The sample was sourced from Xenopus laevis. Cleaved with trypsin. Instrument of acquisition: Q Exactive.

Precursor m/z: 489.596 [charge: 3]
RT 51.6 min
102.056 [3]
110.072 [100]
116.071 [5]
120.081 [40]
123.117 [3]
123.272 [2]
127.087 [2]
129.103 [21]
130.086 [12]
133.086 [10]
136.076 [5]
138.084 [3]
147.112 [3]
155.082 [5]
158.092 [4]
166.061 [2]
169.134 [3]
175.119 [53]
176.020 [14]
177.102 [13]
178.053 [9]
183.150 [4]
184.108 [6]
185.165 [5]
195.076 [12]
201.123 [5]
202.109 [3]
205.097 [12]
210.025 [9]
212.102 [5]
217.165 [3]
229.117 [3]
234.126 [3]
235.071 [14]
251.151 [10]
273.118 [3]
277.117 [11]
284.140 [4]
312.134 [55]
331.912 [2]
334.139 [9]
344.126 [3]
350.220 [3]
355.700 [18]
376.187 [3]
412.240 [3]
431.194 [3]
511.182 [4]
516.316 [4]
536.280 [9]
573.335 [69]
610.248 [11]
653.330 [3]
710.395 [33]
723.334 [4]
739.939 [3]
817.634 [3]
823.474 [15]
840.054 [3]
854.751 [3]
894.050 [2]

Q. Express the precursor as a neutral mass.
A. Evaluating 3 × (m/z − 1.00728) gives 1465.766 Da.

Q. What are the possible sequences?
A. NPGFEVIHGLLDR (prob. 99%)

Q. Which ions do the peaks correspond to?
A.
- imm(E), 102.056
- imm(H), 110.072
- imm(F), 120.081
- int. PG-CO, 127.087
- int. PG, 155.082
- y1-NH3, 158.092
- y1, 175.119
- int. GF-CO, 177.102
- a2, 184.108
- b2-NH3, 195.076
- int. EV-CO, 201.123
- int. GF, 205.097
- b2, 212.102
- int. EV, 229.117
- int. IH, 251.151
- y2-NH3, 273.118
- int. FE, 277.117
- int. GFE, 334.139
- int. VIH, 350.220
- y6 2+, 355.700
- int. FEV, 376.187
- y7 2+, 412.240
- int. PGFE, 431.194
- y4, 516.316
- y5, 573.335
- y6, 710.395
- y7, 823.474